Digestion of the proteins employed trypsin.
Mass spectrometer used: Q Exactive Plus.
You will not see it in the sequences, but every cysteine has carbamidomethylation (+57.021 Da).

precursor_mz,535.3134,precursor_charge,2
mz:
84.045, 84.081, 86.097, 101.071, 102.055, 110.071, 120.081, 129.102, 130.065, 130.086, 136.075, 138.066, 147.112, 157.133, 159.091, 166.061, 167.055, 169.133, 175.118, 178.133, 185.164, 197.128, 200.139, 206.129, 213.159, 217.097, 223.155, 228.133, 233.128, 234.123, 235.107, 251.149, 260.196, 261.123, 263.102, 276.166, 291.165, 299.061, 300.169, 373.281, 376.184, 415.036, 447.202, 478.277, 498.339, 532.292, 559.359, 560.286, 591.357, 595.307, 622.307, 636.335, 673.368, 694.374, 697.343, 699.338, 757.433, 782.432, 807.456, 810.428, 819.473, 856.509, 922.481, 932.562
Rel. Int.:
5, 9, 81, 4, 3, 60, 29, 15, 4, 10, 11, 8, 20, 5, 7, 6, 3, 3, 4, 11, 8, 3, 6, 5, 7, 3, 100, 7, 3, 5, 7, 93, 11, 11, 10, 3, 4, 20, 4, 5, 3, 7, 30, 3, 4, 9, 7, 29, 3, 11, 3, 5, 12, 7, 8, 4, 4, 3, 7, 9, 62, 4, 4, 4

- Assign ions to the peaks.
  147.112 is y1; 260.196 is y2; 373.281 is y3; 559.359 is y4; 819.473 is y6; 932.562 is y7; 251.149 is b2; 697.343 is b5; 810.428 is b6; 129.102 is y1-H2O; 130.086 is y1-NH3; 223.155 is a2; 782.432 is a6; 233.128 is PY-CO internal; 261.123 is PY internal; 300.169 is WL internal; 447.202 is PYW internal; 560.286 is LPYW internal; 673.368 is PYWLI internal; 84.081 is immonium K-NH3; 86.097 is immonium L/I; 110.071 is immonium H; 136.075 is immonium Y; 159.091 is immonium W

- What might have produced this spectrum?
  HLPYWLIK - 99%